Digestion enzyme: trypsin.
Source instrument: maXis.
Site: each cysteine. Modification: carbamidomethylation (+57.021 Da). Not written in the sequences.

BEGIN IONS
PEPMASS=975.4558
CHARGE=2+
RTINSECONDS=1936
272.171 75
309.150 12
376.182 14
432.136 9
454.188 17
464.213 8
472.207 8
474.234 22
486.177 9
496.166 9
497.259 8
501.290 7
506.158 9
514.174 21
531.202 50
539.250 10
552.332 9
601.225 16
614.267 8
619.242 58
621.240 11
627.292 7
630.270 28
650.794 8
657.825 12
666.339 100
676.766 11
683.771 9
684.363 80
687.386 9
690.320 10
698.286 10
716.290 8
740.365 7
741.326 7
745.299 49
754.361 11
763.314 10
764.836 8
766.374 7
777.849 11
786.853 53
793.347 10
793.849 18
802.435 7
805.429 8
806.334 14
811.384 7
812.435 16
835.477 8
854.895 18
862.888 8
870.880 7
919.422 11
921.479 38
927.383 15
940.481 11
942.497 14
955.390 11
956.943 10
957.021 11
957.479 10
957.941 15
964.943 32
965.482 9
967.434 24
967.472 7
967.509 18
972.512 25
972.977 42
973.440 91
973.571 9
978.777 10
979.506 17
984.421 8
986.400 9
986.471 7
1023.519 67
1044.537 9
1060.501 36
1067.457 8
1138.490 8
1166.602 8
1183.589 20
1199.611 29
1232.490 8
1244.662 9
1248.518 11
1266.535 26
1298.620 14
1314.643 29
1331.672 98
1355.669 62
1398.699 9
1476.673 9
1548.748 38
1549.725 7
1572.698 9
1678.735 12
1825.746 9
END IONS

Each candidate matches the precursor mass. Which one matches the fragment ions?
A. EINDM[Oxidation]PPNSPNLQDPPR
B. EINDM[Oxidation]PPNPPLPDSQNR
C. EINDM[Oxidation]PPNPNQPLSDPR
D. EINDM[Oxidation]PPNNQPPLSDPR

C fits best. b and y ions matched in the spectrum: 9 for A, 7 for B, 15 for C and 13 for D.

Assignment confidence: secure
Assigned peaks:
272.171,y2
474.234,y4
684.363,y6
812.435,y7
1023.519,y9
1331.672,y12
666.339,y12 2+
472.207,b4
619.242,b5
716.290,b6
927.383,b8
1138.490,b10
1266.535,b11
1476.673,b13
1678.735,b15
1314.643,y12-NH3
657.825,y12-NH3 2+
454.188,b4-H2O
601.225,b5-H2O
698.286,b6-H2O
1248.518,b11-H2O